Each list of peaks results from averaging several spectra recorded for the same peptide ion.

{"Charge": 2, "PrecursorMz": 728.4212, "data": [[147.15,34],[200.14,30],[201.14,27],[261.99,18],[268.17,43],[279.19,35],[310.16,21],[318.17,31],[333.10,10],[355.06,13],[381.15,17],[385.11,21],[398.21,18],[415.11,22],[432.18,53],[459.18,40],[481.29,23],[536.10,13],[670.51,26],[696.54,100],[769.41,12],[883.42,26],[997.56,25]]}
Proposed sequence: KPAVIM[Oxidation]IVGVNGGGK
Confidence: fairly high
PTMs: oxidation on M6
Theoretical neutral mass: 1454.8279 Da
Intensity explained: 32%
Bond coverage: 4 of 14
Residues whose order the peaks leave open: K1-I7, V8-V10
Explained peaks: 147.15 = y1 +K, 318.17 = y4 +GGG, 432.18 = y5 +N, 769.41 = b7, 415.11 = y5-NH3, 279.19 = b3-H2O, 481.29 = a5

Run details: Species sampled: Zea mays. Note that fragmentation was by HCD. The fragment scans are low resolution (about ±0.5 m/z).